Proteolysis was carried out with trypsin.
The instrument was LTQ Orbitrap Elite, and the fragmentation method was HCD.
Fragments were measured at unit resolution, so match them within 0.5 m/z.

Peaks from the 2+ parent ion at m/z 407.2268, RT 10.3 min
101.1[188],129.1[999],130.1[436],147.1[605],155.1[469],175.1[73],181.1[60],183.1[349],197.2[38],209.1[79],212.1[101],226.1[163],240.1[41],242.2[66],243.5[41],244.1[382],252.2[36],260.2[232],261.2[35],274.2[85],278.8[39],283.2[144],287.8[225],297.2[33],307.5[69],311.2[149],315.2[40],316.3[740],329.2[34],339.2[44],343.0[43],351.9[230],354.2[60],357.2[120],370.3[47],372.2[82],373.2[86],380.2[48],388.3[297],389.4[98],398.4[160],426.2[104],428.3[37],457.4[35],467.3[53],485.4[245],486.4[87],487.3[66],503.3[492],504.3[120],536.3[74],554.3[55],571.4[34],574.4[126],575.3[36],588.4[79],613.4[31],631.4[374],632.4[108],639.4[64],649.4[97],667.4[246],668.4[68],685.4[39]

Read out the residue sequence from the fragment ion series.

The precursor appears at m/z 407.2268 with charge 2+; its neutral mass is 812.439 Da.

y ladder (C-terminus first), start = water + proton (19.018):
y1 147.1: +128.1 = K/Q
y2 260.2: +113.1 = L/I
y3 388.3: +128.1 = K/Q
y4 503.3: +115.0 = D
y5 574.4: +71.1 = A
y6 631.4: +57.0 = G
From the final y ion to the full peptide (MH+): 182.0 = residues left unassigned

The b-ion series, read from the N-terminus, with a start of 1.007 (one proton):
b(n) 183.1: +182.1 = residues left unassigned
b(n) 240.1: +57.0 = G
b(n) 311.2: +71.1 = A
b(n) 426.2: +115.0 = D
b(n) 554.3: +128.1 = K/Q
b(n) 667.4: +113.1 = L/I
(MH+ - H2O) less the final b ion: 128.0 = K/Q

These singly charged ions give only part of the sequence: [182.1]GAD(K/Q)L(K/Q). Leu and Ile weigh the same, so both are written L.

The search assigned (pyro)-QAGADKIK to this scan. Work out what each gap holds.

Gap 182.1 -> (pyro)-QA (182.069)
Calculated mass 812.439 Da; observed 812.439 Da.

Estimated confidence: 0.99
Explained peaks:
129.1: y1-H2O
147.1: y1
155.1: a2
183.1: b2
212.1: a3
240.1: b3
242.2: y2-H2O
252.2: y4²⁺
260.2: y2
283.2: a4
287.8: y5²⁺
311.2: b4
316.3: y6²⁺
351.9: y7²⁺
370.3: y3-H2O
388.3: y3
389.4: y3 isotope
398.4: p-H2O²⁺
426.2: b5
503.3: y4
504.3: y4 isotope
536.3: b6-H2O
554.3: b6
574.4: y5
575.3: y5 isotope
613.4: y6-H2O
631.4: y6
632.4: y6 isotope
639.4: a7
649.4: b7-H2O
667.4: b7
668.4: b7 isotope
685.4: y7-NH3